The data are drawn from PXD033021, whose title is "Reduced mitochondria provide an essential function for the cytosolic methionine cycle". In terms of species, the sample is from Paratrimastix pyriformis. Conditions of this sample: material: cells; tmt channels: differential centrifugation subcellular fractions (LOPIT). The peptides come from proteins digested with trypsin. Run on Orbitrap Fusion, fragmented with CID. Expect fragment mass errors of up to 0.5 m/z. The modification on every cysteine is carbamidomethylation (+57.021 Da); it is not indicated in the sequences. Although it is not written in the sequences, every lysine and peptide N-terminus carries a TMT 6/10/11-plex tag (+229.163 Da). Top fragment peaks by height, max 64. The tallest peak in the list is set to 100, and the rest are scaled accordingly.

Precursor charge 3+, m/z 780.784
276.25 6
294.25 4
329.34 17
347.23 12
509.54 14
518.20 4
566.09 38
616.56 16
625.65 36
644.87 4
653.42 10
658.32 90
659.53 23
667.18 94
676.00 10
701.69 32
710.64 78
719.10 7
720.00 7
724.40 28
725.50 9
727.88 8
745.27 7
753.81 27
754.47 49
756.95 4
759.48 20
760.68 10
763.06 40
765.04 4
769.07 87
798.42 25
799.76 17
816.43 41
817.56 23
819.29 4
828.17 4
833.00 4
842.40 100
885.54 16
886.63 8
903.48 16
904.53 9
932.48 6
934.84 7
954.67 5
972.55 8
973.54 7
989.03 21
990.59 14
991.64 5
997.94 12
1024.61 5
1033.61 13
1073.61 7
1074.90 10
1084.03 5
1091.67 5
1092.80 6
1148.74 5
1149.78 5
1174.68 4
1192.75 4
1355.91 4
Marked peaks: {"b16++": 842.40, "b12-H2O++": 667.18, "y6": 658.32, "b13-H2O++": 710.64, "y8": 816.43, "b14++": 763.06, "b11++": 625.65, "b6": 724.40, "y8-H2O": 798.42, "y8 M+1": 817.56, "b19-H2O++ or b19-NH3++": 989.03, "y7": 759.48, "b1": 329.34, "y9": 903.48, "b11-H2O++": 616.56, "y10": 990.59, "y3": 347.23, "b5 or y13++": 653.42, "b21-H2O++": 1074.90, "b12++": 676.00, "b6 M+1": 725.50, "y9 M+1": 904.53, "y10-H2O": 972.55, "y11-H2O": 1073.61, "y2": 276.25, "y11": 1091.67, "y10 M+1": 991.64, "b10": 1148.74, "b16-H2O++": 833.00, "y12": 1192.75, "y12-H2O": 1174.68}
Top candidate: VPAGVAPLTLTTSSGTPTLATR (99%)
Molecular formula: C100[13C]4H179N26[15N]O33 | Calculated monoisotopic mass: 2339.3263 Da | Share of listed intensity explained: 63% | Bond coverage: 11 of 21 | Neutral mass: 2339.330 Da | Order not fixed by the main ion series: P2-A6, P7-L10, P17-L19, T21-R22